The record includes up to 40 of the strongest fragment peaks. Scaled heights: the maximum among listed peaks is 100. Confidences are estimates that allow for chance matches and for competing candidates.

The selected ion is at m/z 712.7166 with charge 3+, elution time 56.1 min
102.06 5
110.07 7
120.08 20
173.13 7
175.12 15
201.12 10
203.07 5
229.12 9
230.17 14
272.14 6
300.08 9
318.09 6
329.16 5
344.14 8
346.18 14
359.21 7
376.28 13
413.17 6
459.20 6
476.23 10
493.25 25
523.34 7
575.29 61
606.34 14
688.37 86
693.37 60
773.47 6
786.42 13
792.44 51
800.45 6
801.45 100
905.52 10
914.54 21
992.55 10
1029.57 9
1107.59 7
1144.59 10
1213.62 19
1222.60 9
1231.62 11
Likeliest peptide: [TMT6plex]-ETDLLLDDSLVSIFGNR
Confidence in the match: high, 99%
Monoisotopic mass: 2135.1313 Da; Precursor error: -1.6 ppm; Matched intensity: 90%; Bond coverage: 14 of 16; Protein match: Peroxiredoxin-5, mitochondrial (PRDX5, P30044); Organism: Homo sapiens; Precursor neutral mass: 2135.128 Da; Stretches of unproven order: T2-D3, G15-N16
Assignments:
* 801.45 = b5
* 688.37 = b4
* 575.29 = b3
* 693.37 = y6
* 792.44 = y7
* 493.25 = y4
* 914.54 = b6
* 120.08 = imm F
* 1213.62 = b9-18
* 175.12 = y1
* 606.34 = y5
* 230.17 = tag ion
* 346.18 = y3
* 1231.62 = b9
* 201.12 = internal SL
* 1144.59 = b8
* 476.23 = y4-17
* 905.52 = y8
* 992.55 = y9
* 300.08 = internal DDS-18
* 1029.57 = b7
* 1222.60 = y11
* 229.12 = internal DL
* 344.14 = internal LDD
* 173.13 = internal SL-28
* 359.21 = b1
* 318.09 = internal DDS
* 272.14 = y2-17
* 203.07 = internal DS
* 329.16 = y3-17
* 102.06 = imm E

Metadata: Sample: Homo sapiens. Conditions of this sample: run type: fraction series; material: synovial tissue; mixed groups: rheumatoid arthritis pools and osteoarthritis pools; extract: high pH reversed-phase peptide fraction. Protein cleavage by trypsin. Spectra were acquired by HCD fragmentation; the instrument was Q Exactive.